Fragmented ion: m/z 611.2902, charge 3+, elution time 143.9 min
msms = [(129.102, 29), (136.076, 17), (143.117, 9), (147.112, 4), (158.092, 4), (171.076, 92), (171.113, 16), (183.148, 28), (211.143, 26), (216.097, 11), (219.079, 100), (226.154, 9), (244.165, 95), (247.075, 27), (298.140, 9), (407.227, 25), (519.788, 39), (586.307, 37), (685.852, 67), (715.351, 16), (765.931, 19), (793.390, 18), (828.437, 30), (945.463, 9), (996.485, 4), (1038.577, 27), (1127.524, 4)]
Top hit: DMTNPAEKFEYVYPK, very likely
Molecular formula: C84H122N18O26S | Precursor error: -0.6 ppm | Cleavages seen: 6 of 14 | Protein: Acetolactate synthase (ilvI, Q88DY8) | Protein positions: 164-178 | Precursor neutral mass: 1830.849 Da
Identified fragments: 147.112 -> y1; 244.165 -> y2; 407.227 -> y3; 945.463 -> y7; 685.852 -> y11++; 793.390 -> y13++; 247.075 -> b2; 129.102 -> y1-H2O; 226.154 -> y2-H2O; 219.079 -> a2; 216.097 -> int. TN; 298.140 -> int. PAE; 136.076 -> imm. Y

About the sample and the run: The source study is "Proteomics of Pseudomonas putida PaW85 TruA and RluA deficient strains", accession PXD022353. Organism of origin: Pseudomonas putida KT2440. The sample: strain: PaW85 (KT2440 isogenic); material: whole cells; genotype: wild type; medium: M9 glucose + casamino acids; time: mid-log phase. The digestion used trypsin. The mass spectrometer was LTQ Orbitrap XL.